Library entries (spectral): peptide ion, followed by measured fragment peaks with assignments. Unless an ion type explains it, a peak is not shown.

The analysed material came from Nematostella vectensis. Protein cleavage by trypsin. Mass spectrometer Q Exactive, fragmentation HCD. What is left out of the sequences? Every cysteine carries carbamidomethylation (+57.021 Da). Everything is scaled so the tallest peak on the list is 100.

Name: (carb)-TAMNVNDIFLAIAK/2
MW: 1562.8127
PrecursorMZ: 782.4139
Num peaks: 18
120.0811 100 F immonium
129.1024 66 y1-18
145.0598 10 b1
147.1128 31 y1
198.0871 74 b2-18
200.1389 9 y2-18
201.1232 10 y2-17
216.0982 27 b2
218.1493 39 y2
246.0898 13 internal MN
347.1385 13 b3
402.2679 14 y4
560.2438 10 b5
662.4244 13 y6
1004.5775 44 y9
1103.6416 25 y10
1200.6447 9 y11-17
1217.6727 12 y11
Certainty: good, 90%

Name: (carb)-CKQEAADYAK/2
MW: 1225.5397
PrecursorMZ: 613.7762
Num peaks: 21
129.1023 100 y1-18
130.0865 23 y1-17
133.0431 21 C(cam) immonium
136.0755 30 Y immonium
147.1127 47 y1
176.0485 31 a1
204.0435 40 b1
218.1501 20 y2
315.1116 6 b2-17
332.1389 6 b2
381.2130 40 y3
496.2372 11 y4
512.2582 25 y9^2+
567.2733 14 y5
605.2604 33 parent-17^2+
638.3134 22 y6
767.3537 44 y7
877.4119 6 y8-18
878.3929 27 y8-17
895.4128 30 y8
1023.5064 16 y9
Certainty: good, 90%

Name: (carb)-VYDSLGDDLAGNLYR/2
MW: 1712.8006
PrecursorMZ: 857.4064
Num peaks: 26
136.0757 74 Y immonium
143.0815 30 b1
171.1125 5 internal LG
173.1289 6 internal SL-28
175.1193 27 y1
200.1393 13 internal NL-28
201.1234 12 internal SL
228.1338 12 internal NL
279.0976 15 internal YD
306.1446 13 b2
338.1802 20 y2
348.1185 46 internal YDS-18
366.1295 17 internal YDS
421.1707 13 b3
451.2656 13 y3
490.1923 33 b4-18
508.2002 18 b4
622.3304 45 y5
693.3668 44 y6
806.4514 26 y7
921.4780 21 y8
1036.5022 24 y9
1093.5277 100 y10
1206.6036 22 y11
1293.6483 18 y12
1408.6809 10 y13
Certainty: good, 85%